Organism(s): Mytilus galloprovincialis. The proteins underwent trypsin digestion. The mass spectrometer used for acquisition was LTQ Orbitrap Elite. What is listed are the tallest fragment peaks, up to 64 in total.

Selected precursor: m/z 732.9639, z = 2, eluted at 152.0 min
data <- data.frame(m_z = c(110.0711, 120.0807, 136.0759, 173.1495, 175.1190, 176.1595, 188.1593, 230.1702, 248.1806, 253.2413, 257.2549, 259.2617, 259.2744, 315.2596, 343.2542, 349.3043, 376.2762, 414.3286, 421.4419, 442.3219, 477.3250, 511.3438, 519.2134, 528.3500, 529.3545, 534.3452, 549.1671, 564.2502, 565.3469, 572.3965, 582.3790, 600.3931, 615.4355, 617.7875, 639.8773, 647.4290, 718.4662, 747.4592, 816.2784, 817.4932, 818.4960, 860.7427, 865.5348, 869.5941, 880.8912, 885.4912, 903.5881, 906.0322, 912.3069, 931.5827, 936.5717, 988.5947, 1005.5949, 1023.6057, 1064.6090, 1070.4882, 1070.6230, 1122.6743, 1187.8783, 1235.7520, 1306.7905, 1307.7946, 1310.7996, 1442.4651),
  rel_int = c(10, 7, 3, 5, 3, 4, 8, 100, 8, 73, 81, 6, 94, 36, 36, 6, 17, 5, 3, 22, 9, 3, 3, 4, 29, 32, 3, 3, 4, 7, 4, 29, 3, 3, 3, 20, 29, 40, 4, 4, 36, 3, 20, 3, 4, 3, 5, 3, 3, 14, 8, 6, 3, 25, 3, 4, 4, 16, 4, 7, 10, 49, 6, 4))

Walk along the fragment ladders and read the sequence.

A precursor at m/z 732.9639 with charge 2+ means a neutral mass of 1463.913 Da.

y series | from C-terminus | start H2O + H+ (19.018):
y1 376.2762: +357.2584 = K(+229.16)
y2 477.3250: +101.0488 = T
y3 534.3452: +57.0202 = G
y4 647.4290: +113.0838 = L/I
y5 718.4662: +71.0372 = A
y6 865.5348: +147.0686 = F
y7 936.5717: +71.0369 = A
y8 1023.6057: +87.0340 = S
y9 1122.6743: +99.0686 = V
What remains between the final y ion and the whole peptide (MH+)? 342.25 = L/I with the terminal +229.16

Starting from a proton (1.007), the b series reads from the N-terminus:
b1 343.2542: +342.2469 = L/I with the terminal +229.16
b2 442.3219: +99.0677 = V
b3 529.3545: +87.0326 = S
b4 600.3931: +71.0386 = A
b5 747.4592: +147.0661 = F
b6 818.4960: +71.0368 = A
b7 931.5827: +113.0867 = L/I
b8 988.5947: +57.0120 = G
Spacing between the final b ion and MH+ minus water: 458.32 = tentatively K(+229.16) + T, order unknown

Peptide matched to the spectrum: [+229.1629]-IVSAFALGTK[+229.1629], computed mass 1463.912 Da. The masses do not tell L from I, so that choice is not read from the ladders.

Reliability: 99%
Peak assignments: {"230.1702": "whole tag", "747.4592": "b5", "343.2542": "b1", "818.4960": "b6", "315.2596": "a1", "534.3452": "y3", "529.3545": "b3", "600.3931": "b4", "718.4662": "y5", "1023.6057": "y8", "442.3219": "b2", "865.5348": "y6", "647.4290": "y4", "376.2762": "y1", "1122.6743": "y9", "931.5827": "b7", "477.3250": "y2", "936.5717": "y7", "120.0807": "imm(F)", "572.3965": "a4", "988.5947": "b8", "903.5881": "a7", "414.3286": "a2", "582.3790": "b4-H2O", "511.3438": "b3-H2O", "1005.5949": "y8-H2O"}